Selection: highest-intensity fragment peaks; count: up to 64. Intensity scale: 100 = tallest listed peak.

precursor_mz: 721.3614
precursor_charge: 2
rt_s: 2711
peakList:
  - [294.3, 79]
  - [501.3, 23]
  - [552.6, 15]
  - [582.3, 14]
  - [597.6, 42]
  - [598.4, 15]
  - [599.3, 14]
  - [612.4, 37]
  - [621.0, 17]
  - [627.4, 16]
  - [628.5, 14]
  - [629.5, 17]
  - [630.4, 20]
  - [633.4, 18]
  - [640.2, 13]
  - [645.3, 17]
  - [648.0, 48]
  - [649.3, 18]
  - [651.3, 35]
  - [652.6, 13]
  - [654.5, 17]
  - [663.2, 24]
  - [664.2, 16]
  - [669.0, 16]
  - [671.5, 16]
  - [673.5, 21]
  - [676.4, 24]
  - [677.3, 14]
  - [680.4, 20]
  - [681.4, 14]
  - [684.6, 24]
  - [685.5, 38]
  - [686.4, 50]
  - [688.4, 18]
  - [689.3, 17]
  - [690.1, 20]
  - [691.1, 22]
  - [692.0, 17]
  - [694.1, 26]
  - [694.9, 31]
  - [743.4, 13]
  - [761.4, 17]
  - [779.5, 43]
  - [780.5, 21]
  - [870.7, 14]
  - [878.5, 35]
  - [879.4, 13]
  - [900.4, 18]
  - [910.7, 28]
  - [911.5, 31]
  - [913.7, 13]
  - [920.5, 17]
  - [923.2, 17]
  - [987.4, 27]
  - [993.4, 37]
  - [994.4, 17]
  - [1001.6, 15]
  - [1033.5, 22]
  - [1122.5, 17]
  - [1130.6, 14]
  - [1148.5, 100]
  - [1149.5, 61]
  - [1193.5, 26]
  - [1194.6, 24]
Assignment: FTAEDVKEIDFK
Chance of being right: 0.99
Modifications: none; Calculated mass: 1440.7137 Da; Mass error: -3.8 ppm; Explained intensity: 45%; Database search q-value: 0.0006; Order not shown by the fragments: F11-K12
Fragment matches:
- 294.3: y2
- 651.3: y5
- 779.5: y6
- 878.5: y7
- 993.4: y8
- 1122.5: y9
- 1193.5: y10
- 597.6: y10^2+
- 648.0: y11^2+
- 663.2: b6
- 920.5: b8
- 1033.5: b9
- 1148.5: b10
- 761.4: y6-H2O
- 645.3: b6-H2O
- 1130.6: b10-H2O
- 780.5: y6 M+1
- 879.4: y7 M+1
- 994.4: y8 M+1
- 1149.5: b10 M+1
- 1194.6: y10 M+1

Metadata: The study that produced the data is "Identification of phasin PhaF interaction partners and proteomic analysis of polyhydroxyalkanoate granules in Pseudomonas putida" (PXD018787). Species: Pseudomonas putida KT2440. Sample details: strain: KT2440; material: PHA granules; medium: M63 nitrogen-limited minimal medium with 15 mM sodium octanoate; time: 24 hours; extract: sucrose gradient granule isolation. Proteins were digested with trypsin. Recorded with CID fragmentation (instrument: LTQ Orbitrap Velos). Fragment m/z values are accurate only to about 0.5.